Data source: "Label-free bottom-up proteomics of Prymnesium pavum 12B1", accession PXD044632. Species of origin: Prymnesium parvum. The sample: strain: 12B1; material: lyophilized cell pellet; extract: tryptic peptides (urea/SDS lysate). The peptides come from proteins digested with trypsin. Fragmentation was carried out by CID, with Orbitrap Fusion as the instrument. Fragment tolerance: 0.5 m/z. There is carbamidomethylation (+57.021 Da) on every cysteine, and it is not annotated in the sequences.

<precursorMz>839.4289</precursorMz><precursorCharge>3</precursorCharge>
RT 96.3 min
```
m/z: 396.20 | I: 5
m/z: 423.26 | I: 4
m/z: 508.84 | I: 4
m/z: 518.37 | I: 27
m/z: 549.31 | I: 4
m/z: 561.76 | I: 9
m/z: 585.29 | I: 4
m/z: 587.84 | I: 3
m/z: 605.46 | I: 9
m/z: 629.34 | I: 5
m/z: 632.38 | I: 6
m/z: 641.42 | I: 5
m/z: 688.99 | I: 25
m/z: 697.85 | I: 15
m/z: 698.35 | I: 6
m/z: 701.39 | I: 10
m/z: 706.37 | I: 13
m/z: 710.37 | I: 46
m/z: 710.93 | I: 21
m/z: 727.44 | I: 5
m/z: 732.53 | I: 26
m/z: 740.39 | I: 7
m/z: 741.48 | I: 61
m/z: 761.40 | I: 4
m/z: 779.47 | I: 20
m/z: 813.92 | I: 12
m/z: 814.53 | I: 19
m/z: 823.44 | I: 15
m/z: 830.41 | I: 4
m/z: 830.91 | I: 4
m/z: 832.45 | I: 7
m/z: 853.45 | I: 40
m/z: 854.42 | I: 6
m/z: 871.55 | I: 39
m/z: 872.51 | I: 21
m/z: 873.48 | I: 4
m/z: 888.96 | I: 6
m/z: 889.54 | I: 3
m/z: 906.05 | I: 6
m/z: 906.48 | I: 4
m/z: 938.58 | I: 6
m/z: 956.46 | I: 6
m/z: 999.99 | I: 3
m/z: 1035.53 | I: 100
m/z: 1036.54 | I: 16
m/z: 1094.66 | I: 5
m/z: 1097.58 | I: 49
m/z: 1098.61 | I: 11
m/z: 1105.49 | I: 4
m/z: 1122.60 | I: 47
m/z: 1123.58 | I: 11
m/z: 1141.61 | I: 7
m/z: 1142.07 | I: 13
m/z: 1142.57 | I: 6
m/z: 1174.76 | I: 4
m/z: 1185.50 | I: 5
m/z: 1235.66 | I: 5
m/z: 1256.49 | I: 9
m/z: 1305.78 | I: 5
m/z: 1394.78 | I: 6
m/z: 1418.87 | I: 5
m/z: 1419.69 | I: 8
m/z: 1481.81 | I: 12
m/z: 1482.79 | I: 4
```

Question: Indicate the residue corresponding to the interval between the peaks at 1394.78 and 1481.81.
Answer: The interval measures 87.03 and matches serine (S), residue mass 87.03.

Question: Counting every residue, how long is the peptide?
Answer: 24 residues long.

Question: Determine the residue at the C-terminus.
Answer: Lysine, i.e. K.

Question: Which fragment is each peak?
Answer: y5 (518.37), y6 (605.46), y7 (706.37), y10 (1035.53), y11 (1122.60), y11++ (561.76), y12 (1235.66), y14 (1419.69), y14++ (710.37), y16++ (832.45), y17++ (888.96), y22++ (1141.61), b7 (740.39), b8 (853.45), b10 (1097.58), b10++ (549.31), b13 (1394.78), b13++ (697.85), b14 (1481.81), b14++ (741.48), b17++ (906.05), b18++ (956.46), b19++ (999.99), y11-NH3 (1105.49), y14-H2O++ (701.39), y16-H2O++ (823.44), b12-H2O++ (632.38), b13-H2O++ (688.99), b14-H2O++ (732.53), b8 isotope (854.42), y10 isotope (1036.54), b10 isotope (1098.61), y11 isotope (1123.58), b14 isotope (1482.79)

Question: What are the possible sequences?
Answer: AYPAHTVLPFPSLSPTMTSGNISK
Assignment confidence: 0.99

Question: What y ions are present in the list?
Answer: y5, y6, y7, y10, y11, y12, y14, y16, y17 and y22.

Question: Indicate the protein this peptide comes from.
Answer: Lipoyl-binding domain-containing protein (AB1Y20_006691, A0AB34J1H3), residues 17 to 40.

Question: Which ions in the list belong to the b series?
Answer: b7, b8, b10, b13, b14, b17, b18 and b19.

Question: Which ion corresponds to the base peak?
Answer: The ion y10 gives the peak at m/z 1035.53; it corresponds to the last 10 residues (PTMTSGNISK), charge 1+.